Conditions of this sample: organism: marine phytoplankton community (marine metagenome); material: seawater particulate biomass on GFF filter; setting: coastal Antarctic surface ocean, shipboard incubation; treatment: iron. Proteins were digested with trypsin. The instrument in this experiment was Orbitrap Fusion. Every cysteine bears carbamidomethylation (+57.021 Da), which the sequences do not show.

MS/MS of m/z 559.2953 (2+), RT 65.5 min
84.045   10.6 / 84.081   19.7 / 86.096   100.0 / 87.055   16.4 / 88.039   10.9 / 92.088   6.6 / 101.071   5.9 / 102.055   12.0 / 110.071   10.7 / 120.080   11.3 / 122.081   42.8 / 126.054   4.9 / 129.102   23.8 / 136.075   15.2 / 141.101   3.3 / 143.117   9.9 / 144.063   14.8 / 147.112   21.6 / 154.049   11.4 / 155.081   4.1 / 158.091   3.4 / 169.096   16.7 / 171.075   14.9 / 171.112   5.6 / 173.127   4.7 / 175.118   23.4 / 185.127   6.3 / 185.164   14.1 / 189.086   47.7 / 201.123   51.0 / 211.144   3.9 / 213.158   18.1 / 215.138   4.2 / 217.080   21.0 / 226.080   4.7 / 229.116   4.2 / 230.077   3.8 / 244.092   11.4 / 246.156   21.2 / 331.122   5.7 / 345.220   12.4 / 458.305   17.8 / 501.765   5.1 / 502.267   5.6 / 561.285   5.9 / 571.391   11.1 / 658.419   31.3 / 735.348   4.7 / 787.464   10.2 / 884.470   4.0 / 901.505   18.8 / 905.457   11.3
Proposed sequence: SENESLLVAR
How sure: 0.99
Modified residues: none
Theoretical neutral mass: 1116.5775 Da
Precursor mass error: -1.3 ppm
Stretches of unproven order: S1-E2
Identified fragments:
175.12 y1
246.16 y2
345.22 y3
458.31 y4
571.39 y5
658.42 y6
787.46 y7
901.51 y8
217.08 b2
331.12 b3
158.09 y1-NH3
884.47 y8-NH3
189.09 a2
143.12 VA-CO internal
171.11 VA internal
173.13 SL-CO internal
185.16 LV-CO internal
201.12 SL internal
213.16 LV internal
226.08 EN-H2O internal
244.09 EN internal
84.05 imm. E-H2O
86.10 imm. L/I
87.06 imm. N
102.06 imm. E